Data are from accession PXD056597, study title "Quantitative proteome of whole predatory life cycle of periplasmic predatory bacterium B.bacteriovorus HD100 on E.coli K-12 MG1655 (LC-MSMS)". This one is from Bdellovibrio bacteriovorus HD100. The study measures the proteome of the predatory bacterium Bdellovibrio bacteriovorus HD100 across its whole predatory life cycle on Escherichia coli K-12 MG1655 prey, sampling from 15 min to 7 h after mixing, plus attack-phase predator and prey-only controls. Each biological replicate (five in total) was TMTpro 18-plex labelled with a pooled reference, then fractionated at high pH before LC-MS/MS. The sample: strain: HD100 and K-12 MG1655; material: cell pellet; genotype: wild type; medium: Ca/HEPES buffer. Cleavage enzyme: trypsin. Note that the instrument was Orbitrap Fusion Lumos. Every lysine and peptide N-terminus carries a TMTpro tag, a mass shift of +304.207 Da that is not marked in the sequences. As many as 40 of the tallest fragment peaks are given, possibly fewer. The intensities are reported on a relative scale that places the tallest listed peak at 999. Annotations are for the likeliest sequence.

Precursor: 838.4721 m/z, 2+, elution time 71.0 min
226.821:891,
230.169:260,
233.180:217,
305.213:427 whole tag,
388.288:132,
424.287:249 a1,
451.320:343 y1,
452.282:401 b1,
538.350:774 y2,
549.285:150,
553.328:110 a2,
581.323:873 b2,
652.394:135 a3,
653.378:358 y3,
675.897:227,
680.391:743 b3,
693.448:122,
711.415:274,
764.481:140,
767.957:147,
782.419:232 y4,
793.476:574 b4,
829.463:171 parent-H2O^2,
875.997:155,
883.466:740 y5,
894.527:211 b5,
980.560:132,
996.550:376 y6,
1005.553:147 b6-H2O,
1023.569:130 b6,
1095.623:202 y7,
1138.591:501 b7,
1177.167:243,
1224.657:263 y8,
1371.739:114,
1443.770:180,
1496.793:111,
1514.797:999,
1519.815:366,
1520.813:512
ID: FEVLTEDSK
Estimated confidence: 0.99
Mods: only the fixed ones | Calculated monoisotopic mass: 1674.9325 Da | Explained intensity: 60% | Backbone bonds with an ion: 8 of 8 | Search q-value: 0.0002 | From protein: Ribosomal RNA small subunit methyltransferase E (Bd3271, Q6MI96) | Location: 38-46 | Precursor neutral mass: 1674.930 Da | Order taken from the database: none